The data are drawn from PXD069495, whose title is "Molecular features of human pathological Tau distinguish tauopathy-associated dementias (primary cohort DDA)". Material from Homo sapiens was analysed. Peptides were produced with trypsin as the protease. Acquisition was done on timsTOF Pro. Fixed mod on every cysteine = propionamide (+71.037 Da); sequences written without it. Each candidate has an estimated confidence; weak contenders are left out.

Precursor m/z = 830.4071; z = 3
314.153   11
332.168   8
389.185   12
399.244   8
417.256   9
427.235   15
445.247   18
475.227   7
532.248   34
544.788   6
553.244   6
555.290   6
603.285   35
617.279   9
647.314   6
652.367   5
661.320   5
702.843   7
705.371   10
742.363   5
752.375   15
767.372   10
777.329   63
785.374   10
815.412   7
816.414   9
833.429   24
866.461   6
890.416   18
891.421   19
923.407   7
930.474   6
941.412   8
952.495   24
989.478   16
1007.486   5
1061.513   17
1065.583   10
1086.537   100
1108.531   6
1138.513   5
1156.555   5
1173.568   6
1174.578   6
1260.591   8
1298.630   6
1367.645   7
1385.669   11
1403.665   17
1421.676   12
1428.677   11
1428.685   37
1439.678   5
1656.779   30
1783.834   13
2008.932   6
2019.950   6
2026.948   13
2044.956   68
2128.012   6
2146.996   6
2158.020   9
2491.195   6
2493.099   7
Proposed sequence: VMTIPYQPMPASSPVICAGGQDR
How sure: confident
Modifications: only the fixed ones
Elemental formula: C107H173N29O33S3
Matched intensity: 72%
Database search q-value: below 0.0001
Source protein: Poly(rC)-binding protein 1 (PCBP1, Q15365)
Precursor neutral mass: 2488.199 Da
Residues whose order the peaks leave open: V1-T3, P5-Y6, P10-A11, G20-R23
Peak identities: b3-H2O at 314.15, b3 at 332.17, PYQ internal at 389.19, a4 at 417.26, b4-H2O at 427.24, b4 at 445.25, y4 at 475.23, y5 at 532.25, y6 at 603.29, PYQPM internal at 617.28, b6 at 705.37, y7 at 777.33, b7-H2O at 815.41, b7 at 833.43, y8 at 890.42, y8 isotope at 891.42, b8 at 930.47, y9 at 989.48, b9 at 1061.51, y10 at 1086.54, y11-NH3 at 1156.56, y11 at 1173.57, y11 isotope at 1174.58, y12 at 1260.59, b12-H2O at 1298.63, b13-H2O at 1385.67, b13 at 1403.67, y14 at 1428.69, y16 at 1656.78, y19-H2O at 2026.95, y19 at 2044.96, y20 at 2158.02